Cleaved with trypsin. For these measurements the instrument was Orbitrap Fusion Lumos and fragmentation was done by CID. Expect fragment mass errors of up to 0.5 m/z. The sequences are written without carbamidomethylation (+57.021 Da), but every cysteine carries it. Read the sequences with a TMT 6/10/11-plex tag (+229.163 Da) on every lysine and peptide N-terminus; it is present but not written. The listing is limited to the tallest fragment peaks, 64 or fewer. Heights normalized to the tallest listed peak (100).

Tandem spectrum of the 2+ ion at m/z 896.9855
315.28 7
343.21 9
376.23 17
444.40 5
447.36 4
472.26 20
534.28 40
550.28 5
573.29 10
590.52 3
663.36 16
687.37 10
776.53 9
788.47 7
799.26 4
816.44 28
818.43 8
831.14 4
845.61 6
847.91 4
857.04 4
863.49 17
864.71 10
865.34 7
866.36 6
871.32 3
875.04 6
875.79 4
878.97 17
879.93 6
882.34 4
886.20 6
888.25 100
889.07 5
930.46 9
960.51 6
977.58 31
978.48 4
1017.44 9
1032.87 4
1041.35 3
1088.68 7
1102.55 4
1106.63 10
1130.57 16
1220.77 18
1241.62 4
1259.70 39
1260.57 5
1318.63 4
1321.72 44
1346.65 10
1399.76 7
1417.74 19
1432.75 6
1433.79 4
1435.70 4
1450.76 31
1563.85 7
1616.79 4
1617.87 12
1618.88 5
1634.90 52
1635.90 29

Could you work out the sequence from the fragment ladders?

Precursor neutral mass is 1791.956 Da (m/z 896.9855, charge state 2+).

y ions read from the C-terminal end; the starting point is water plus a proton (19.018):
y1 376.23: +357.21 = K(+229.16)
y2 447.36: +71.13 = A
y3 534.28: +86.92 = S
y4 663.36: +129.08 = E
y5 776.53: +113.17 = L/I
y6 863.49: +86.96 = S
y7 977.58: +114.09 = N
y8 1106.63: +129.05 = E
y9 1220.77: +114.14 = N
y10 1321.72: +100.95 = T
y11 1450.76: +129.04 = E
Subtracting the last y ion from MH+: 342.20 = L/I with the terminal +229.16

b series, N-terminal residue first, counted from a proton (1.007):
b1 343.21: +342.20 = L/I with the terminal +229.16
b2 472.26: +129.05 = E
b3 573.29: +101.03 = T
b4 687.37: +114.08 = N
b5 816.44: +129.07 = E
b6 930.46: +114.02 = N
b7 1017.44: +86.98 = S
b8 1130.57: +113.13 = L/I
b9 1259.70: +129.13 = E
b10 1346.65: +86.95 = S
b11 1417.74: +71.09 = A
From the last b ion to the whole peptide (MH+, less water): 357.21 = K(+229.16)

The sequence assigned to this spectrum is IETNENSLESAK, and its computed mass is 1791.962 Da. The mass differences alone cannot distinguish L from I.

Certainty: confident
Identified fragments: a1 at 315.28; b1 at 343.21; y1 at 376.23; a2 at 444.40; y2 at 447.36; b2 at 472.26; y3 at 534.28; b3 at 573.29; y4 at 663.36; b4 at 687.37; y5 at 776.53; a5 at 788.47; b5-NH3 at 799.26; b5 at 816.44; y6-H2O at 845.61; y6 at 863.49; precursor-H2O^2 at 888.25; b6 at 930.46; y7-NH3 at 960.51; y7 at 977.58; y7 13C at 978.48; b7 at 1017.44; y8-H2O at 1088.68; a8 at 1102.55; y8 at 1106.63; b8 at 1130.57; y9 at 1220.77; b9-H2O at 1241.62; b9 at 1259.70; b9 13C at 1260.57; a10 at 1318.63; y10 at 1321.72; b10 at 1346.65; b11-H2O at 1399.76; b11 at 1417.74; y11-H2O at 1432.75; y11-H2O 13C at 1433.79; y11 at 1450.76